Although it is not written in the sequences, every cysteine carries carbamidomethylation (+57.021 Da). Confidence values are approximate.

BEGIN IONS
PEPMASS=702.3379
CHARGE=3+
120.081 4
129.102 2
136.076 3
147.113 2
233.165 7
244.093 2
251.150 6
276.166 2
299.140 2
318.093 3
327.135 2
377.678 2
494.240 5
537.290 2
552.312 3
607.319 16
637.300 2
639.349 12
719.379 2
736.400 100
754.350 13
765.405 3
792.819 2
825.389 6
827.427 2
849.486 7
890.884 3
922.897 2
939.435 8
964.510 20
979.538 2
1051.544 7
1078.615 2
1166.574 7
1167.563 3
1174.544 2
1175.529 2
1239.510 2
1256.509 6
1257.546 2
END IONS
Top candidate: LHENLM[+15.9949]ANN[+0.9840]SDLPSYITR (65%) / LHENLM[+15.9949]ANN[+0.9840]SDLPSYLTR (30%)
Observed mass: 2103.992 Da
Fragment assignments for the leading candidate:
ion	m/z
y6	736.400
y8	964.510
b5	607.319
b6	754.350
y5	639.349
b8	939.435
y7	849.486
y10	1166.574
y9	1051.544
b2	251.150
b11	1256.509
b7	825.389
b4	494.240
y4	552.312
internal N[+0.9840]SD	318.093
Imm-Y	136.076
b11-NH3	1239.510
y2	276.166
y6-NH3	719.379
internal EN	244.093
b6²⁺	377.678

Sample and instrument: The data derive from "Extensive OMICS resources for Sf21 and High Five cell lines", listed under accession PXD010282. Species in the dataset: Spodoptera frugiperda and Trichoplusia ni. Recorded for this sample: strain: High Five; material: cells; extract: tryptic peptides, high pH reversed-phase prefractionated; method: MaxQuant Andromeda peak list, HCD FTMS. The peptides result from digestion with trypsin. These are deconvoluted peaks, so an ion of higher charge, the precursor included, can appear at its 1+ m/z.